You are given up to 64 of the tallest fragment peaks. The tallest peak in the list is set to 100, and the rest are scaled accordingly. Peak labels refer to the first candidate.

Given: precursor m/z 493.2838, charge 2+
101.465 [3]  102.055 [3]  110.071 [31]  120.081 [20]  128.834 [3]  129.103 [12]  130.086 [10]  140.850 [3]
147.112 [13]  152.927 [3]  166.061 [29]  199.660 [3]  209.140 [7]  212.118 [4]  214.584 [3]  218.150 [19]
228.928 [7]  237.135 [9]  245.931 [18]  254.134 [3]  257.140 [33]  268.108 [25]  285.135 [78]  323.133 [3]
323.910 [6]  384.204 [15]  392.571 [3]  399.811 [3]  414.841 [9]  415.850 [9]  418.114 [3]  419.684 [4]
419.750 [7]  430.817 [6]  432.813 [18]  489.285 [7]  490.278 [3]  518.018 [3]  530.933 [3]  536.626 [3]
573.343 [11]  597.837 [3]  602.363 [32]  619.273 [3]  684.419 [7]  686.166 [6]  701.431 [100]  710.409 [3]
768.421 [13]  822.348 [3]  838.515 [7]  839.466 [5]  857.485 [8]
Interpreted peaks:
| m/z | ion |
|---|---|
| 147.112 | y1 +K |
| 218.150 | y2 +A |
| 489.285 | y4 +RD |
| 602.363 | y5 +I |
| 701.431 | y6 +V |
| 419.750 | y7 2+ +H |
| 285.135 | b2 +FH |
| 384.204 | b3 +V |
| 768.421 | b6 +IRD |
| 129.103 | y1-H2O |
| 130.086 | y1-NH3 |
| 257.140 | a2 |
| 209.140 | internal HV-CO |
| 237.135 | internal HV |
| 110.071 | imm H |
| 120.081 | imm F |
Putative peptide: FHVIRDAK 99%
Modified residues: none
Molecular formula: C45H72N14O11
Theoretical neutral mass: 984.5505 Da
Precursor error: +2.6 ppm
Share of listed intensity explained: 63%
Source protein: Stabilin-2 (STAB2, Q8WWQ8)
Organism: Homo sapiens
Residues whose order the peaks leave open: R5-D6

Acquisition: Organism of origin: Homo sapiens. Protease used: trypsin. How were the ions fragmented? By HCD.